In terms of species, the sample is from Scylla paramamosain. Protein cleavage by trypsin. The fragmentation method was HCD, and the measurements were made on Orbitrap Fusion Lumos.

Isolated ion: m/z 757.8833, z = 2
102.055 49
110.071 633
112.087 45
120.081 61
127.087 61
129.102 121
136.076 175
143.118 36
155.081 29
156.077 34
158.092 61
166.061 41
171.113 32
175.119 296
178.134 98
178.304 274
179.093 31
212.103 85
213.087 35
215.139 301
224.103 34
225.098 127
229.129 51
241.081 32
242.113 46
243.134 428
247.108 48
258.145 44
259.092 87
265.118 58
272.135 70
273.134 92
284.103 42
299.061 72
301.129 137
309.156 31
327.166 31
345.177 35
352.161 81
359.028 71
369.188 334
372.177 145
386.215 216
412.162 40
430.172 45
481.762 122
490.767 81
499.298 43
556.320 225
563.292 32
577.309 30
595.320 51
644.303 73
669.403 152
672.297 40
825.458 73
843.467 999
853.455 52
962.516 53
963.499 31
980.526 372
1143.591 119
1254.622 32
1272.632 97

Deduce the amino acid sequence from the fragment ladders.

The precursor's neutral mass is 1513.752 Da, given m/z 757.8833 and charge 2+.

For the y series, read from the C-terminus and start from water plus a proton (19.018):
y1 175.119: +156.101 = R
y3 386.215: +211.096 = tentatively N + P, order unknown
y4 499.298: +113.083 = L/I
y5 556.320: +57.022 = G
y6 669.403: +113.083 = L/I
y8 843.467: +174.064 = tentatively A + C, or S + S, order unknown
y9 980.526: +137.059 = H
y10 1143.591: +163.065 = Y
y11 1272.632: +129.041 = E
MH+ minus the last y ion: 242.13 = tentatively E + L/I, or K + N, order unknown

b series, N-terminal end first, starting from the mass of a proton (1.007):
b2 243.134: +242.127 = tentatively E + L/I, or K + N, order unknown
b3 372.177: +129.043 = E
b5 672.297: +300.120 = tentatively H + Y, or N + W, order unknown

These steps get as far as <gap 242.127>EYH<gap 174.064>LGL<gap 211.096>R, leaving the gaps open. Mass does not tell L from I, so L stands for either.

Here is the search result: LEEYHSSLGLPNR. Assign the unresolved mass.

242.127: LE, 242.127 by calculation
174.064: SS, 174.064 by calculation
211.096: PN, 211.096 by calculation
Peptide mass: 1513.753 Da (calculated).

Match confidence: 99%
Identified fragments: Imm-E = 102.055 | Imm-H = 110.071 | Imm-R-NH3 = 112.087 | Imm-Y = 136.076 | internal-LG-CO = 143.118 | y1-NH3 = 158.092 | internal-LG = 171.113 | y1 = 175.119 | internal-PN = 212.103 | a2 = 215.139 | internal-HS = 225.098 | internal-EE-H2O = 241.081 | b2 = 243.134 | internal-SLG = 258.145 | internal-EE = 259.092 | y2-NH3 = 272.135 | internal-YH-CO = 273.134 | internal-YH = 301.129 | internal-SSLG = 345.177 | y3-NH3 = 369.188 | b3 = 372.177 | y3 = 386.215 | internal-EYH-H2O = 412.162 | internal-EYH = 430.172 | y9-H2O²⁺ = 481.762 | y9²⁺ = 490.767 | y4 = 499.298 | y5 = 556.320 | y10-H2O²⁺ = 563.292 | a5 = 644.303 | y6 = 669.403 | b5 = 672.297 | y8-H2O = 825.458 | y8 = 843.467 | y9-H2O = 962.516 | y9-NH3 = 963.499 | y9 = 980.526 | y10 = 1143.591 | y11-H2O = 1254.622 | y11 = 1272.632